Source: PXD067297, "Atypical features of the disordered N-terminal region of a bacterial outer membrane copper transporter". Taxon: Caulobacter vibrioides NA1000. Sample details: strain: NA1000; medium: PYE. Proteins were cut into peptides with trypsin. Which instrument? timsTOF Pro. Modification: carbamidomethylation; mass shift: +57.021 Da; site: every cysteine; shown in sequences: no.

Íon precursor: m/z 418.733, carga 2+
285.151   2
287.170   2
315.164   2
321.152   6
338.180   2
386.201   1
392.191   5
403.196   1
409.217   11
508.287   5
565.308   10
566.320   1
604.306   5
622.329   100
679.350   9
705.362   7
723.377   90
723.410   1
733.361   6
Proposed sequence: ITGGVAYR - 0.99
Modifications: none
Theoretical neutral mass: 835.4552 Da
Explained intensity: 90%
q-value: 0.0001
Protein match: TonB-dependent outer membrane channel HutA (hutA, A0A0H3CA06)
Order not shown by the fragments: Y7-R8
Assigned peaks:
622.329,y6
723.377,y7
409.217,y3
565.308,y5
705.362,y7-H2O
321.152,y2-NH3
508.287,y4
392.191,y3-NH3
338.180,y2
315.164,internal TGGV